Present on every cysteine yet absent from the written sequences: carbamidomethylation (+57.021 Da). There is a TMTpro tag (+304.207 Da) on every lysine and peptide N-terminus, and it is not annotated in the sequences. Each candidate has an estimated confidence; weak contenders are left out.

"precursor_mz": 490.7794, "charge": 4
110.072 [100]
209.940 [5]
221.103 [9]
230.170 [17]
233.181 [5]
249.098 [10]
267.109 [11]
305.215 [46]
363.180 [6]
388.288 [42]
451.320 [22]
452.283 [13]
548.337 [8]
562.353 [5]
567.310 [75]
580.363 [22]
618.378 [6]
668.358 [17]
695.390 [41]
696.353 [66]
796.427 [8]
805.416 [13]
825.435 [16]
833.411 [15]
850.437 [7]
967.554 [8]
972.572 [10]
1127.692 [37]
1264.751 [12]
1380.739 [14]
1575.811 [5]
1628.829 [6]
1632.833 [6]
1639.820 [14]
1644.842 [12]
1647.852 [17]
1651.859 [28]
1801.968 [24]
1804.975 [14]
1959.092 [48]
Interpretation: FDEHKDEK
ID confidence: 0.99
PTMs: only the fixed ones | Cleavages seen: 7 of 7 | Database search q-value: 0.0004 | Protein's organism: Python bivittatus | Neutral mass: 1959.088 Da | Order not shown by the fragments: none
Fragment assignments: 451.32 -> y1; 580.36 -> y2; 695.39 -> y3; 1127.69 -> y4; 1264.75 -> y5; 452.28 -> b1; 567.31 -> b2; 696.35 -> b3; 833.41 -> b4; 1380.74 -> b6; 562.35 -> y2-H2O; 668.36 -> a3; 805.42 -> a4; 249.10 -> EH-H2O internal; 267.11 -> EH internal; 548.34 -> KD internal; 110.07 -> immonium H; 305.22 -> cleaved tag

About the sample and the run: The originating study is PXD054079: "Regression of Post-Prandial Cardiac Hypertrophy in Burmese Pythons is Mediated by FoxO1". The specimen is from Python bivittatus. Digestion: trypsin. Instrument | Q Exactive HF-X. Note that fragments of known charge are reported as if singly charged.